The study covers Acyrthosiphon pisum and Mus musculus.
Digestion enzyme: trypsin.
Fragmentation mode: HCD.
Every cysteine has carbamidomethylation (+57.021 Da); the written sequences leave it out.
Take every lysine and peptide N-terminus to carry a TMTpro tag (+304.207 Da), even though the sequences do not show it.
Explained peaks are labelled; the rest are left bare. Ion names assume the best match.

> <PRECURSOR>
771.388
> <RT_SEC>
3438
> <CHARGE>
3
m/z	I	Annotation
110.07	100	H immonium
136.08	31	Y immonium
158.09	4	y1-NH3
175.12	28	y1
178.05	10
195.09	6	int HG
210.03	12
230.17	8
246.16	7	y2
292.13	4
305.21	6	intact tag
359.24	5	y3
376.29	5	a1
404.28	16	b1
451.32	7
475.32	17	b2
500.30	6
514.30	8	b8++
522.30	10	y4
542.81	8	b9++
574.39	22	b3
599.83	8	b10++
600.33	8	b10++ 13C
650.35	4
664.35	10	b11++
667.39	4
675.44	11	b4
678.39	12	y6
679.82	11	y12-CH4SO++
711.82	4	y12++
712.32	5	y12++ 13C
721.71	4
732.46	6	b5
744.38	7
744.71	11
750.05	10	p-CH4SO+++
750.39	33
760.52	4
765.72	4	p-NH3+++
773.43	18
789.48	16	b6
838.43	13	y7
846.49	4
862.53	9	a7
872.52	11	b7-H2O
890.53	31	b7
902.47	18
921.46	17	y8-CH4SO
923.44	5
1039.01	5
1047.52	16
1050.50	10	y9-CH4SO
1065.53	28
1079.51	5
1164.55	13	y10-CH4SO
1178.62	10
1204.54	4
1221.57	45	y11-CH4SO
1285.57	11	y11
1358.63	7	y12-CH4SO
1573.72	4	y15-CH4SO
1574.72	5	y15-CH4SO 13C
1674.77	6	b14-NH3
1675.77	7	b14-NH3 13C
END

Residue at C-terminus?
Arginine, i.e. R.

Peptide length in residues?
Residues: 19.

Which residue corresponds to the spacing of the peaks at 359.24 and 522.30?
It works out to 163.06, which fits tyrosine (Y) (residue mass 163.06).

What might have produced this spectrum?
VAVTGGTHGNEM[Oxidation]CGVYLAR, probability 0.99